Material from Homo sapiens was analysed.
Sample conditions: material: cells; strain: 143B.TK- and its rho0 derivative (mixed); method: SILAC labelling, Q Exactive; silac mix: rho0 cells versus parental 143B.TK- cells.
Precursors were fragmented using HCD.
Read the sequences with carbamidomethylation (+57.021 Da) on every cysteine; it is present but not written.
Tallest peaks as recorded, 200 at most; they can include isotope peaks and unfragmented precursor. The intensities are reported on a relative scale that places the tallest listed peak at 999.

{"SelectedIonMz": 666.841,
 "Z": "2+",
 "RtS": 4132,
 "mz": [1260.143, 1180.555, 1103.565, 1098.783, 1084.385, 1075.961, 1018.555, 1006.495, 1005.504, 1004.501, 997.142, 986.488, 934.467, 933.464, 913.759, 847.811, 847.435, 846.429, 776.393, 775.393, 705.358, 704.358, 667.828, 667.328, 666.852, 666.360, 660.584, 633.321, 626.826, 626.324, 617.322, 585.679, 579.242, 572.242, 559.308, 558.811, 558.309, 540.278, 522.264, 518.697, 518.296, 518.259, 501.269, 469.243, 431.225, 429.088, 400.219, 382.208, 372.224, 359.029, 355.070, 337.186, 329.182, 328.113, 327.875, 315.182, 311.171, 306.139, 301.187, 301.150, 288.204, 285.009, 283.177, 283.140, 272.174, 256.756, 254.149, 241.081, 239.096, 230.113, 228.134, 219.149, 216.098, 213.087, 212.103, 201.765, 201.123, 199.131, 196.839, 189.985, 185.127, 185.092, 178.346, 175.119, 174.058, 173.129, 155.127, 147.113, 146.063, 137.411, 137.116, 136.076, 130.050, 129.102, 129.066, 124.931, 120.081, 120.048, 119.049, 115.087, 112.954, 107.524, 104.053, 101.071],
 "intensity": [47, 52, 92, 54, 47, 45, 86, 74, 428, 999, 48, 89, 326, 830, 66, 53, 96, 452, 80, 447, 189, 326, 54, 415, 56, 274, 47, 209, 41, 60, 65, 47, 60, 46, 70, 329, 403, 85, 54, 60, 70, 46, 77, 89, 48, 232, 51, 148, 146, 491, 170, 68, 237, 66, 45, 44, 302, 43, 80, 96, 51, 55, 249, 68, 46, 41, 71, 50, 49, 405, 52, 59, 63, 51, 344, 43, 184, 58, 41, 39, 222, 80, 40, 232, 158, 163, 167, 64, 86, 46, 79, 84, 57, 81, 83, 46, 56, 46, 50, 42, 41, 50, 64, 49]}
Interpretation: GATVASAAADETLR
Probability correct: 0.99
PTMs: none
Chemical formula: C54H93N17O22
Calculated monoisotopic mass: 1331.6681 Da
Explained intensity: 53%
Source protein: Cell division cycle protein 20 homolog (CDC20, Q12834)
Location: 455-468
Order not shown by the fragments: G1-A2, E11-T12
Annotation: 101.071 a2, 129.066 b2, 173.129 int TV-28, 175.119 y1, 201.123 int TV, 212.103 b3-18, 230.113 b3, 288.204 y2, 301.150 int ASAA, 301.187 a4, 311.171 b4-18, 329.182 b4, 372.224 y3-17, 382.208 b5-18, 400.219 b5, 469.243 b6-18, 501.269 y4-17, 518.296 y4, 540.278 b7-18, 633.321 y5, 704.358 y6, 705.358 y6+i, 775.393 y7, 776.393 y7+i, 846.429 y8, 847.435 y8+i, 933.464 y9, 934.467 y9+i, 986.488 y10-18, 1004.501 y10, 1005.504 y10+i, 1103.565 y11